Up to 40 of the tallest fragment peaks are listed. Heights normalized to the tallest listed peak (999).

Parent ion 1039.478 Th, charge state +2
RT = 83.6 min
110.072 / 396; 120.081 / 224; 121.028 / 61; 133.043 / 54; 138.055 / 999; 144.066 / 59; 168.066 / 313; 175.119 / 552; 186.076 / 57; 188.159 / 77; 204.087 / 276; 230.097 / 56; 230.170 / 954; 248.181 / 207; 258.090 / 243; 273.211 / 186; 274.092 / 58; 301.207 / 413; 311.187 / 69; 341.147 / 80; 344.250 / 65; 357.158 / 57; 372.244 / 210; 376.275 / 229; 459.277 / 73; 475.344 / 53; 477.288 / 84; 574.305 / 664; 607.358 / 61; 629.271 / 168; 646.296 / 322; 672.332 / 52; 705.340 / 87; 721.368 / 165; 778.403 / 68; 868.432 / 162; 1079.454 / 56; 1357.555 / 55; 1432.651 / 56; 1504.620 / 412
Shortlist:
- [+229.1629]-AASN[+0.9840]FFMSSC[+57.0215]VPC[+57.0215]VDR 0.99
Modifications: a TMT 6/10/11-plex tag on the N-terminus, deamidation on N4, carbamidomethylation on C10 and carbamidomethylation on C13; Theoretical neutral mass: 2076.9270 Da; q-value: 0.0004; Measured neutral mass: 2076.941 Da
Fragment assignments: {"120.081": "immonium F", "133.043": "immonium C(cam)", "175.119": "y1", "230.097": "PC[+57.0215]-CO internal", "230.170": "whole tag", "258.090": "PC[+57.0215] internal", "273.211": "a1", "301.207": "b1", "344.250": "a2", "357.158": "C[+57.0215]VP internal", "372.244": "b2", "459.277": "b3", "574.305": "b4", "629.271": "y5-NH3", "646.296": "y5", "721.368": "b5", "868.432": "b6", "1079.454": "y9", "1357.555": "y11", "1432.651": "b11", "1504.620": "y12"}

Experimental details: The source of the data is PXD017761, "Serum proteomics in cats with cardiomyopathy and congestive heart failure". The sample derives from Felis catus. Conditions of this sample: material: serum. Proteins were cut into peptides with trypsin. Acquisition instrument: Q Exactive.